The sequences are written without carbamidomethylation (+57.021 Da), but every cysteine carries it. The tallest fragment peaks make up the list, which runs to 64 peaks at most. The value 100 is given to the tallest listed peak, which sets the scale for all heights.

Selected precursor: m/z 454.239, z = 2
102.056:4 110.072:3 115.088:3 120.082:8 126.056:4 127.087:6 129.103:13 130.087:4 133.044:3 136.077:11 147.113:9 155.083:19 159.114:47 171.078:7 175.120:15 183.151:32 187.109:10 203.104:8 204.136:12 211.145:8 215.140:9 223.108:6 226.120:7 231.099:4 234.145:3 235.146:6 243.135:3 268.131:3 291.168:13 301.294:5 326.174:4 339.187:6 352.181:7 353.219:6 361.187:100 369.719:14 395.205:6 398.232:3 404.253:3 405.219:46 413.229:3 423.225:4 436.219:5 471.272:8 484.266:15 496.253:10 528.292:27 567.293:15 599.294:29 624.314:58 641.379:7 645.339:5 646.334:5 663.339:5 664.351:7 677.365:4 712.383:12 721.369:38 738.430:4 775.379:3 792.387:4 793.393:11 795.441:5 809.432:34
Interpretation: SVPGATGYR
Estimated confidence: 0.99
Formula: C39H62N12O13
Calculated monoisotopic mass: 906.4559 Da
Share of listed intensity explained: 41%
Bonds covered: 6 of 8
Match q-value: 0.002
From protein: Collagen alpha-1(VII) chain (COL7A1, Q02388)
Position in protein: 349-357
Species: Homo sapiens
Observed mass: 906.463 Da
Residues the ladder does not order: S1-V2, G7-Y8
Identified fragments: 136.077: imm(Y) | 159.114: a2 | 175.120: y1 | 187.109: b2 | 226.120: internal PGA | 352.181: y7-18^2 | 361.187: y7^2 | 395.205: y3 | 496.253: y4 | 567.293: y5 | 624.314: y6 | 721.369: y7

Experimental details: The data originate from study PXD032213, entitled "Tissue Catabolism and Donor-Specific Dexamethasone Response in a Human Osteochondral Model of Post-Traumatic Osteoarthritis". The sample derives from Homo sapiens. Experimental condition: material: explant culture medium; clinical group: normal (Collins grade 0-1); treatment: mechanical injury + TNF-alpha/IL-6/sIL-6R; dose: 60% strain impact; 25 ng/mL TNF-alpha + 50 ng/mL IL-6 + 250 ng/mL sIL-6R; time: pooled medium days 3-21; medium: low-glucose phenol red-free DMEM. For digestion, trypsin was used. MS/MS on Q Exactive HF-X, fragmentation by HCD.